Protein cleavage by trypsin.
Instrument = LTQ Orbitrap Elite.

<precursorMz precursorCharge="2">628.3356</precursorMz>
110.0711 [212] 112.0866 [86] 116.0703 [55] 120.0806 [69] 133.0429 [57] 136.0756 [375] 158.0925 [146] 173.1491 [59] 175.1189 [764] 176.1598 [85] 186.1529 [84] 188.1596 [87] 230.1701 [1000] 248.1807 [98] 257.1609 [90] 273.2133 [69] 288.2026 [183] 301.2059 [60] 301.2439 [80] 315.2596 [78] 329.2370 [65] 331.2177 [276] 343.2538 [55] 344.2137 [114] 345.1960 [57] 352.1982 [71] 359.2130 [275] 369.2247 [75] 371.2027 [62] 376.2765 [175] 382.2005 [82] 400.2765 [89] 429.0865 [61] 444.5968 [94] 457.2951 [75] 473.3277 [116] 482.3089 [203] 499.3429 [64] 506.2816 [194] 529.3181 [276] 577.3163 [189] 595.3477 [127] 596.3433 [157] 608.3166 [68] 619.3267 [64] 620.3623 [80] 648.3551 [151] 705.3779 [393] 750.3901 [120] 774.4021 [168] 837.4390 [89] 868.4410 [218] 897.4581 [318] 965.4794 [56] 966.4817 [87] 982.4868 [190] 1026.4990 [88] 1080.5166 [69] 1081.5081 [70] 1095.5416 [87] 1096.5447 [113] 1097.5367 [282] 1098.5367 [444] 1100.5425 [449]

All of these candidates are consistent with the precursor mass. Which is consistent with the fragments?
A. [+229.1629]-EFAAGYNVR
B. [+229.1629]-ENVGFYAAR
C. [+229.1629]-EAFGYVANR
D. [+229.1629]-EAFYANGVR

The peptide is [+229.1629]-EFAAGYNVR (A). Count of matched b and y ions: 11 for A, 3 for B, 4 for C and 5 for D.

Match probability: 99%
Explained peaks:
Imm-R-NH3	112.0866
Imm-F	120.0806
Imm-Y	136.0756
y1-NH3	158.0925
y1	175.1189
cleaved tag	230.1701
y2-NH3	257.1609
a1	331.2177
b1	359.2130
y3-NH3	371.2027
b2	506.2816
b3	577.3163
y5	608.3166
precursor-H2O 2+	619.3267
a4	620.3623
b4	648.3551
b5	705.3779
y7	750.3901
b6	868.4410
y8	897.4581
b7	982.4868